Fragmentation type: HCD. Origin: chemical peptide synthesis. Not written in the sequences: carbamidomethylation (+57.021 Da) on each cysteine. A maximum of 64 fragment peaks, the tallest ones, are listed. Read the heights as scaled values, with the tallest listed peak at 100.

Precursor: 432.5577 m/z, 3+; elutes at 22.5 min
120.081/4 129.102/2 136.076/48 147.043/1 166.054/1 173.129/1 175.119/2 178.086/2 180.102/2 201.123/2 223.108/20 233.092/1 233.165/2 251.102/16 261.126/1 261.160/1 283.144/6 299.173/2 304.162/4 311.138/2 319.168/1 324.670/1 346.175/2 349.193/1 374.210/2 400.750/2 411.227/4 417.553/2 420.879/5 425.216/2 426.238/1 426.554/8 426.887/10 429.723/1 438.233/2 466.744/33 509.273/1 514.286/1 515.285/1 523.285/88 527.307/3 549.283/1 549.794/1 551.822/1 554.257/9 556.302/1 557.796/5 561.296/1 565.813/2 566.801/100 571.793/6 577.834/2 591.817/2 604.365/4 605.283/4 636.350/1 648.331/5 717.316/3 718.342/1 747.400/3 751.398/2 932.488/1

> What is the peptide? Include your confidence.
YSLGQVSKEER (confidence 99%)

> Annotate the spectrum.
{"immonium Y": 136.076, "int SL-CO": 173.129, "y1": 175.119, "int SL": 201.123, "a2": 223.108, "b2-H2O": 233.092, "b2": 251.102, "int LGQ": 299.173, "y2": 304.162, "y5++": 324.670, "b3-H2O": 346.175, "y9+++": 349.193, "prec-H2O+++": 426.554, "prec-NH3+++": 426.887, "y7-NH3++": 429.723, "y7++": 438.233, "y8++": 466.744, "y9++": 523.285, "y10-H2O++": 557.796, "y4": 561.296, "y10++": 566.801, "b6": 648.331, "b7-NH3": 718.342, "y6": 747.400, "y8": 932.488}